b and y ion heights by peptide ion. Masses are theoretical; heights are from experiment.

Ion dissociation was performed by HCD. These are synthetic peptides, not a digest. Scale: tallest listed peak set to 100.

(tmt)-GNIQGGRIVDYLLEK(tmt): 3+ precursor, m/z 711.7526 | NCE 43
287.192	13	b1+
376.276	59	y1+
401.235	34	b2+
456.764	32	b7++
505.318	39	y2+
513.306	7	b8++
514.319	26	b3+
562.841	6	b9++
618.402	40	y3+
620.354	100	b10++
642.377	35	b4+
699.399	9	b5+
701.886	15	b11++
731.486	14	y4+
746.440	3	y11++
756.420	10	b6+
758.428	14	b12++
810.470	3	y12++
814.970	5	b13++
867.012	3	y13++
879.491	6	b14++
894.550	27	y5+
912.521	3	b7+
924.033	2	y14++
1009.577	10	y6+
1108.645	5	y7+
1221.729	3	y8+
1239.701	8	b10+

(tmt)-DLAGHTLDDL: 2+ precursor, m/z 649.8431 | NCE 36
132.102	3	y1+
247.129	6	y2+
345.197	14	b1+
362.156	5	y3+
362.203	94	b5++
412.727	100	b6++
458.281	11	b2+
469.269	7	b7++
475.240	1	y4+
526.782	39	b8++
529.318	20	b3+
576.288	1	y5+
584.296	40	b9++
586.340	73	b4+
723.399	16	b5+
824.446	3	b6+

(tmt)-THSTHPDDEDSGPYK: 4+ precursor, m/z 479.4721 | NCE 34
147.113	52	y1+
204.118	18	y3++
234.642	13	b2++
278.158	13	b3++
310.176	36	y2+
331.218	17	b1+
335.837	22	b7+++
374.179	36	b8+++
397.211	33	b5++
407.229	60	y3+
417.193	31	b9+++
464.250	54	y4+
468.277	37	b2+
503.251	40	b7++
551.282	59	y5+
555.309	36	b3+
560.765	100	b8++
625.286	59	b9++
656.357	52	b4+
666.309	35	y6+
682.799	38	b10++
754.826	20	b12++
793.415	54	b5+
910.379	18	y8+

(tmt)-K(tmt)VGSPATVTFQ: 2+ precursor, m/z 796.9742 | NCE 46
147.076	59	y1+
294.145	16	y2+
464.305	13	b5++
499.824	100	b6++
550.347	38	b7++
587.428	81	b1+
599.882	2	b8++
686.497	22	b2+
743.518	27	b3+
830.550	44	b4+
998.640	21	b6+
1099.688	9	b7+

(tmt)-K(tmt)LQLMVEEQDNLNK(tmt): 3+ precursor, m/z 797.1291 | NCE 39
294.218	10	b1++
350.760	13	b2++
376.276	32	y1+
414.789	100	b3++
471.331	87	b4++
490.319	46	y2+
536.851	90	b5++
586.385	31	b6++
587.428	13	b1+
603.403	16	y3+
650.907	29	b7++
715.428	11	b8++
717.446	21	y4+
779.457	3	b9++
828.571	12	b3+
832.473	12	y5+
836.971	9	b10++
893.992	2	b11++
941.655	10	b4+
960.531	5	y6+
1072.695	8	b5+
1089.574	3	y7+
1171.764	3	b6+
1218.616	3	y8+
1300.806	3	b7+
1317.685	2	y9+
1429.849	1	b8+